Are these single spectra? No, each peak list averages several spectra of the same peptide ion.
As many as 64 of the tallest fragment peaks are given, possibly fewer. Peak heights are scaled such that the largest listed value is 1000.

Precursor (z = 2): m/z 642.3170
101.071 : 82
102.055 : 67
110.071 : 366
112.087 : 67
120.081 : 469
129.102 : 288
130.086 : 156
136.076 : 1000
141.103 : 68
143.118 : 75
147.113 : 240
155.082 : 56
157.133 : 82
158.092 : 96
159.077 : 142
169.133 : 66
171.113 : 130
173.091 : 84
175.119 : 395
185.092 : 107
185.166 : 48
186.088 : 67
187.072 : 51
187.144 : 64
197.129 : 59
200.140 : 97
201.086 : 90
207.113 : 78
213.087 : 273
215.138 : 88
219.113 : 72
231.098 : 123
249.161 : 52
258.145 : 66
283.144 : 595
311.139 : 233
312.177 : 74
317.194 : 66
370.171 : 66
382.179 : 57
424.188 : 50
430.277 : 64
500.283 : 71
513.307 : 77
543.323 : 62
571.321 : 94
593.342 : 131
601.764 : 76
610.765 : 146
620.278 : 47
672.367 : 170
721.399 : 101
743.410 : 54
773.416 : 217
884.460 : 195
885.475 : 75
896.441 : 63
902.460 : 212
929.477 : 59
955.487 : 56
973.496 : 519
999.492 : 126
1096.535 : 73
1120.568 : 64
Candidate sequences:
  YFAETTALRPD, very strong
Mods: none
Elemental formula: C58H86N14O19
Explained intensity: 51%
Bond coverage: 8 of 10
From protein: Acetylornithine deacetylase (argE, P23908)
Residues: 153-163
Residues the ladder does not order: L8-R9, P10-D11
Peak identities:
mz,ion
102.055,immonium E
112.087,immonium R-NH3
120.081,immonium F
136.076,immonium Y
155.082,internal-TA-H2O
173.091,internal-TA
201.086,internal-AE
213.087,y2-H2O
219.113,internal-FA
231.098,y2
283.144,a2
311.139,b2
370.171,y3-NH3
382.179,b3
500.283,y4
571.321,y5
672.367,y6
773.416,y7
902.460,y8
955.487,y9-H2O
973.496,y9
1120.568,y10

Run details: Derived from Escherichia coli. Fragmentation = HCD.